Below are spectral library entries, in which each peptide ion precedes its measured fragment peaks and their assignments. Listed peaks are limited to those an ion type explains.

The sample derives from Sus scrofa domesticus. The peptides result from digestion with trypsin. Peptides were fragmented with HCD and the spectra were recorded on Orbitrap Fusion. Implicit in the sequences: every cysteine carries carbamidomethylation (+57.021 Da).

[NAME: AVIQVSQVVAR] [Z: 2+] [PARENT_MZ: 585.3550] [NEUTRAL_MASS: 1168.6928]
999.584   29% "y9"
886.521   78% "y8"
869.507   19% "y8-NH3"
868.520   6% "y8-H2O"
759.457   46% "y7 isotope"
758.466   100% "y7"
741.439   3% "y7-NH3"
659.408   99% "y6"
642.381   4% "y6-NH3"
572.359   13% "y5"
444.288   14% "y4"
412.264   8% "b4"
395.235   2% "b4-NH3"
345.232   12% "y3"
321.698   2% "y6-NH3²⁺"
315.167   6% "int(QVS)"
266.201   2% "b3-H2O"
229.139   3% "y2-NH3"
228.141   5% "int(QV)"
200.142   6% "int(QV-CO)"
Confidence: 99%